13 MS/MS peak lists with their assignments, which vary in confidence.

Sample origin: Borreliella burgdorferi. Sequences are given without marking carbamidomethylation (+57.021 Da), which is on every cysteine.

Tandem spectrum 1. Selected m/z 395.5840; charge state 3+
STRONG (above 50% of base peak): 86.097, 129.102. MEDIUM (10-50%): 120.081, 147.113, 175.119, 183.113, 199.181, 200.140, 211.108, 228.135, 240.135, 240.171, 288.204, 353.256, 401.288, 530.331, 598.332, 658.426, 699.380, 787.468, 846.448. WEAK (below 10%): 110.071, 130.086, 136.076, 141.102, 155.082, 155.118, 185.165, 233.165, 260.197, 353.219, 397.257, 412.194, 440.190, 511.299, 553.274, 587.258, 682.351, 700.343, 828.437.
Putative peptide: no reliable match

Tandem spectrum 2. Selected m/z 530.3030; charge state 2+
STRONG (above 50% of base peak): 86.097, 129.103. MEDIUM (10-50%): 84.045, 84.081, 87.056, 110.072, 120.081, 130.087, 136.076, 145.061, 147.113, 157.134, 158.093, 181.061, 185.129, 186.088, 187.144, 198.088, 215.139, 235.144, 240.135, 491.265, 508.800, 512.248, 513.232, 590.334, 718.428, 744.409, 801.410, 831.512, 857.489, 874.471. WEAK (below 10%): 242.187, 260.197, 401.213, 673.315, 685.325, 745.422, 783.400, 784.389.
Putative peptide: not identified

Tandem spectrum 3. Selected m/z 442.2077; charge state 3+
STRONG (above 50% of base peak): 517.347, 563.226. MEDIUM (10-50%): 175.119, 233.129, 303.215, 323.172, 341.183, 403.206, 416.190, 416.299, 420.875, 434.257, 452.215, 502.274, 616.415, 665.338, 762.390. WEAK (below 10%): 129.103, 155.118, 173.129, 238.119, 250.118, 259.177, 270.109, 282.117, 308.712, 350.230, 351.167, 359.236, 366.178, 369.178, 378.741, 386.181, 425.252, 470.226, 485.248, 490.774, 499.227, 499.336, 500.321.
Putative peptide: [Acetyl]-IY[Phospho]M[Oxidation]FDTIKR
Posterior probability: 98%
Assignments: {"y4": 517.347, "y3": 416.299, "y1": 175.119, "y2": 303.215, "prec-CH4SO+++": 420.875, "y4++": 259.177, "y4-NH3": 500.321, "y4-H2O": 499.336}

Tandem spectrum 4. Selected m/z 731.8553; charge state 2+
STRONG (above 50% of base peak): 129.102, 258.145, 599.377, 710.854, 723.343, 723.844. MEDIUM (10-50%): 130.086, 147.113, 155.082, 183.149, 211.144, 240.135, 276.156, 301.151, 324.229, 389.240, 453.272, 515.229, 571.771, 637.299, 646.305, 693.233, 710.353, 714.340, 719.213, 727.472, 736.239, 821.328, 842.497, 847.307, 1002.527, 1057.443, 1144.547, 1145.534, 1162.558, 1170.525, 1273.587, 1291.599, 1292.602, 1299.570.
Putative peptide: unassigned

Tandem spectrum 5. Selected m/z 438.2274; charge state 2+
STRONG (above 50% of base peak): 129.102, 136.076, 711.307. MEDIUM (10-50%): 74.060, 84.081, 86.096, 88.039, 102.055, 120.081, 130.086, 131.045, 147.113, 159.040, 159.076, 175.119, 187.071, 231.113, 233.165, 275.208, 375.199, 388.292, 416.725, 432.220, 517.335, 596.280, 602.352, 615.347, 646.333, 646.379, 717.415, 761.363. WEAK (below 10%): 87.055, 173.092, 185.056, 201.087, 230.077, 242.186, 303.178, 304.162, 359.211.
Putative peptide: [Acetyl]-DAEELKK picked at isotope +1
Posterior probability: 90%
Assignments: {"y1-H2O": 129.102, "imm. L/I": 86.096, "imm. K-NH3": 84.081, "y1": 147.113, "imm. E": 102.055, "y5": 646.379, "y4": 517.335, "y2": 275.208, "imm. D": 88.039, "y6": 717.415, "y1-NH3": 130.086, "y3": 388.292, "a2": 201.087, "y6++": 359.211}

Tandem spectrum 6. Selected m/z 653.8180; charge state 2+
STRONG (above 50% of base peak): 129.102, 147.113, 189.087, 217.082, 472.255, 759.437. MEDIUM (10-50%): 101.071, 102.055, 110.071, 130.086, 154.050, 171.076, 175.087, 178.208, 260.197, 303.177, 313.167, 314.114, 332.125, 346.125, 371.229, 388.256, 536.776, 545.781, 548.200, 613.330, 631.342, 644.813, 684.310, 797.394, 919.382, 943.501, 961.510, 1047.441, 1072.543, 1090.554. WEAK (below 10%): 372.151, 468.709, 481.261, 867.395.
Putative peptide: SEEW[Oxidation]KNEQIK
Posterior probability: 99%
Assignments: {"b2": 217.082, "a2": 189.087, "y7-H2O++": 472.255, "y1-H2O": 129.102, "y6": 759.437, "y1": 147.113, "y5": 631.342, "y7-H2O": 943.501, "y8": 1090.554, "y7": 961.510, "y8-H2O++": 536.776, "y1-NH3": 130.086, "y2": 260.197, "b3": 346.125, "b7": 919.382, "b8": 1047.441, "prec-H2O++": 644.813, "y5-H2O": 613.330, "y8-H2O": 1072.543, "imm. E": 102.055, "int. EW[Oxidation]-H2O": 314.114, "y8++": 545.781, "int. EW[Oxidation]": 332.125, "b4": 548.200, "imm. Q": 101.071, "y3-NH3": 371.229, "y3": 388.256, "int. NEQ": 372.151, "y7++": 481.261}

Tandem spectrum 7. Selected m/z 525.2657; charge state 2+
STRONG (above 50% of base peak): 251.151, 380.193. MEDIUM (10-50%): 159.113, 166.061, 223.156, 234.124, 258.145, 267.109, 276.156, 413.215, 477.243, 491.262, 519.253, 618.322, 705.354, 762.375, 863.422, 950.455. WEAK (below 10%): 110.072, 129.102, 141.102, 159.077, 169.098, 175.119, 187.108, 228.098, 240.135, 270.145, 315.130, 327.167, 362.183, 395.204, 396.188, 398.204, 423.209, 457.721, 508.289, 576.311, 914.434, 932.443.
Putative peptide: no peptide assigned

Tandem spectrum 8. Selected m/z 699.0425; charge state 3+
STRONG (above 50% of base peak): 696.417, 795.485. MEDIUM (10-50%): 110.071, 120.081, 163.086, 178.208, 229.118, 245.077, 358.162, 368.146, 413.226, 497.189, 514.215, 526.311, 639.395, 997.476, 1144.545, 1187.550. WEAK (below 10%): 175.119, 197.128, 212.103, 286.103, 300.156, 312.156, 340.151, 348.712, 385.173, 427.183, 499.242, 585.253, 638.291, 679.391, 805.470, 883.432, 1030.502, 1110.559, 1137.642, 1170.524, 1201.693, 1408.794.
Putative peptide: none found

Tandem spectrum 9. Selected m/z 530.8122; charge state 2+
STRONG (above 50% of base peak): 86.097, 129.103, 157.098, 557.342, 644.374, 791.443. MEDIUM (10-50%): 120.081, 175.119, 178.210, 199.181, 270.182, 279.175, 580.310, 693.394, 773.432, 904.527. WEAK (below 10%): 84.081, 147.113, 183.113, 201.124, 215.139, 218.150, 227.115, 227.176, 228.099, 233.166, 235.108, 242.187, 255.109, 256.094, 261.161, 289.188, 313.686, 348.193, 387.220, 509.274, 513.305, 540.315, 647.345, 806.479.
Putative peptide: unknown

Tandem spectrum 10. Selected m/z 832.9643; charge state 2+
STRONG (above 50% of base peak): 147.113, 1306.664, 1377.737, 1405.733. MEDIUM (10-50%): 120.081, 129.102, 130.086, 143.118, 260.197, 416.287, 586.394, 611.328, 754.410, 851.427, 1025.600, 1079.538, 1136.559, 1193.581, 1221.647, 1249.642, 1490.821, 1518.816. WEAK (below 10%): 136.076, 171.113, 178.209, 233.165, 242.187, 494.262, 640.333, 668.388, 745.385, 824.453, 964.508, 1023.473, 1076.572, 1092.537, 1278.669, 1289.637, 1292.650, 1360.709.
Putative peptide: not identified

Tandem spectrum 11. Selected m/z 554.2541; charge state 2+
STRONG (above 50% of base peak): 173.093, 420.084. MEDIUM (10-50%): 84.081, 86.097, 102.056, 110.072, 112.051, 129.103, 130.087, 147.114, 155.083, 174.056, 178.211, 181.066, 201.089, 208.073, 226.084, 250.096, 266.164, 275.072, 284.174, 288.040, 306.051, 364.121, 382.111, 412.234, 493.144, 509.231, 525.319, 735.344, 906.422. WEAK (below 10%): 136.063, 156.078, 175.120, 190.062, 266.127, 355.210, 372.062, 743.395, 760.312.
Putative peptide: [Acetyl]-YFN[Deamidated]N[Deamidated]LQHK
Posterior probability: 80%
Also possible: [Acetyl]-YFNN[Deamidated]LQHK picked at isotope +1 5%
Deamidation and a 13C precursor both add about 1 Da.
Assignments (best match): {"y3": 412.234, "y2": 284.174, "y1-H2O": 129.103, "imm. H": 110.072, "y1": 147.114, "imm. K-NH3": 84.081, "y4": 525.319, "y2-H2O": 266.164, "y1-NH3": 130.087, "imm. L/I": 86.097}

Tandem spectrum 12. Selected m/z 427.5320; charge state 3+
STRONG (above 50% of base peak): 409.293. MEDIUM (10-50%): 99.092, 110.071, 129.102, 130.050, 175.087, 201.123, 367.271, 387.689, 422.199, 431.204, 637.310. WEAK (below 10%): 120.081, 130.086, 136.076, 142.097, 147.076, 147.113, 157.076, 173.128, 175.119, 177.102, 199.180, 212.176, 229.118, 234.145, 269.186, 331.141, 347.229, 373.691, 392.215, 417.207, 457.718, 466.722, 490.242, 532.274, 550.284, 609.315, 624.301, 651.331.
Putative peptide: RGEFFHSAW[Oxidation]Q
Posterior probability: 99%
Assignments: {"b5": 637.310, "b7-H2O++": 422.199, "imm. H": 110.071, "y1-NH3": 130.050, "b7++": 431.204, "b6++": 387.689, "imm. F": 120.081, "a5": 609.315, "b8-H2O++": 457.718, "y1": 147.076, "b8++": 466.722, "b4": 490.242, "y2-H2O": 331.141}

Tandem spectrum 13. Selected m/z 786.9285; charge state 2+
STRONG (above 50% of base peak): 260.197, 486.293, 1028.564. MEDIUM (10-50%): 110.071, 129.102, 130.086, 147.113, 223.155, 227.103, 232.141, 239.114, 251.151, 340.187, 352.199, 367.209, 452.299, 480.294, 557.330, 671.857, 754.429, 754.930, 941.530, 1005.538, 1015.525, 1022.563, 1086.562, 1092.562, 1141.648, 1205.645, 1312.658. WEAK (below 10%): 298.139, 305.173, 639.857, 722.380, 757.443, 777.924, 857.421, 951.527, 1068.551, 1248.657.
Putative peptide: KTHISTM[Oxidation]TVAPELK picked at isotope +1
Posterior probability: 99%
Assignments: {"y4": 486.293, "y2": 260.197, "y10-CH4SO": 1028.564, "y10": 1092.562, "y5": 557.330, "prec-CH4SO++ isotope": 754.930, "y1-H2O": 129.102, "int. PE": 227.103, "b10-CH4SO": 1022.563, "prec-CH4SO++": 754.429, "y1": 147.113, "b10": 1086.562, "int. HI": 251.151, "int. HI-CO": 223.155, "b4": 480.294, "int. PEL": 340.187, "y11-CH4SO": 1141.648, "y11": 1205.645, "int. TH": 239.114, "y12++": 671.857, "int. THI": 352.199, "imm. H": 110.071, "a4": 452.299, "b9": 1015.525, "b12": 1312.658, "b3": 367.209, "y1-NH3": 130.086, "y9": 1005.538, "y9-CH4SO": 941.530, "y13++": 722.380, "b12-CH4SO": 1248.657, "y12-CH4SO++": 639.857, "b10-H2O": 1068.551, "b9-CH4SO": 951.527, "int. APE": 298.139, "y7": 757.443}